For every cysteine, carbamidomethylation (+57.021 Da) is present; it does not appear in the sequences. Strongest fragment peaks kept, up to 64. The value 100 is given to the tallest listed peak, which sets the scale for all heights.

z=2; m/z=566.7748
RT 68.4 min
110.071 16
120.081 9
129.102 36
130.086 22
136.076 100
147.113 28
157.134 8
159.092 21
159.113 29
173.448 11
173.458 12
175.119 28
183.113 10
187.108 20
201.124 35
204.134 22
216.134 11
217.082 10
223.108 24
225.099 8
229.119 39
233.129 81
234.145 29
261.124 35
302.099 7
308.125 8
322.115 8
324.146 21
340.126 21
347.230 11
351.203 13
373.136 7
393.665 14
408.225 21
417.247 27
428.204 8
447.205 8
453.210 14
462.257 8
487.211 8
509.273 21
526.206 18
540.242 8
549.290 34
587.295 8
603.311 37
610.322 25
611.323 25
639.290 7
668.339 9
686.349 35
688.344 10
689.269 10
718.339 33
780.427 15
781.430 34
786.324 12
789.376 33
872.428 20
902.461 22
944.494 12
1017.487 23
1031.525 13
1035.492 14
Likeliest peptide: PYWHSDISK
Conf.: high, 99%
Calculated mass: 1131.5349 Da
Precursor error: +0.1 ppm
Share of listed intensity explained: 57%
Protein: 2,3-bisphosphoglycerate-dependent phosphoglycerate mutase (gpmA, Q8RFG9)
Protein positions: 160-168
Organism: Fusobacterium nucleatum
Observed mass: 1131.535 Da
Peptide ends: one end was not made by the enzyme
Stretches of unproven order: none
Matched peaks: 136.076 -> imm(Y); 233.129 -> a2; 229.119 -> internal-DI; 129.102 -> y1-H2O; 686.349 -> y6; 261.124 -> b2; 201.124 -> internal-IS; 549.290 -> y5; 234.145 -> y2; 147.113 -> y1; 1017.487 -> y8-H2O; 130.086 -> y1-NH3; 324.146 -> internal-WH; 340.126 -> internal-HSD; 159.092 -> imm(W); 872.428 -> y7; 526.206 -> internal-WHSD; 110.071 -> imm(H); 393.665 -> b6++; 453.210 -> internal-HSDI; 1035.492 -> y8; 786.324 -> b6; 347.230 -> y3; 216.134 -> y2-H2O; 183.113 -> internal-IS-H2O; 668.339 -> y6-H2O; 487.211 -> internal-YWH; 447.205 -> b3; 428.204 -> y7-NH3++; 462.257 -> y4; 322.115 -> internal-HSD-H2O; 225.099 -> internal-HS

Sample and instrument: Sample source (organism): Fusobacterium nucleatum subsp. nucleatum ATCC 23726. Digest: trypsin. MS/MS on Orbitrap Fusion, fragmentation by HCD.